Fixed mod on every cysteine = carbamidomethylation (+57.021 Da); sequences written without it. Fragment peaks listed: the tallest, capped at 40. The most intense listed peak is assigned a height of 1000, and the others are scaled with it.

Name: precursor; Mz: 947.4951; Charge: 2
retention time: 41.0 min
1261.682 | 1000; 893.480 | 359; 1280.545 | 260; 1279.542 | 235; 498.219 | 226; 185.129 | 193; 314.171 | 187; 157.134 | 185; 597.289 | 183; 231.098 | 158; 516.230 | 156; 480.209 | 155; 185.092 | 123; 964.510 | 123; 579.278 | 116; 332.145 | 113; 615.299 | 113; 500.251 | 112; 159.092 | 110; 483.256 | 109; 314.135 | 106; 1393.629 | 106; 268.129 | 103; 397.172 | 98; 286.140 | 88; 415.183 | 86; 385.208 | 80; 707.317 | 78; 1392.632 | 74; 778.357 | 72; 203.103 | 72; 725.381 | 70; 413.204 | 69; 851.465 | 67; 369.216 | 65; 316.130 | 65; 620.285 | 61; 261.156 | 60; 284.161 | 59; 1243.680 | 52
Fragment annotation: 725.381 -> y6 | 893.480 -> y8 | 964.510 -> y9 | 1261.682 -> y12 | 231.098 -> b2 | 332.145 -> b3 | 1243.680 -> y12-H2O | 314.135 -> b3-H2O | 415.183 -> b4-H2O | 516.230 -> b5-H2O | 615.299 -> b6-H2O | 203.103 -> a2 | 185.092 -> int. PS | 284.161 -> int. VPS | 369.216 -> int. PSLA | 385.208 -> int. TVPS | 483.256 -> int. PATNV
Leading candidate: TETTTVPSLAPATNVTYK
Certainty: 0.90
Mods: none
Molecular formula: C83H136N20O30
Theoretical neutral mass: 1892.9731 Da
Error: +1.3 ppm
Share of listed intensity explained: 50%
Cleavages seen: 6 of 17
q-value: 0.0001
Order not shown by the fragments: T1-E2, T4-V6, P7-L9, P11-A12, T13-K18
Likely also present: AIEWLGSNQDASTEENK/2 at m/z 946.44, with 185.129 -> b2 | 261.156 -> y2 | 314.171 -> b3 | 500.251 -> b4 | 620.285 -> y5 | 707.317 -> y6 | 778.357 -> y7 | 1279.542 -> y12 | 1392.632 -> y13

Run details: Cleavage enzyme: trypsin. The technique used to fragment the peptides was HCD.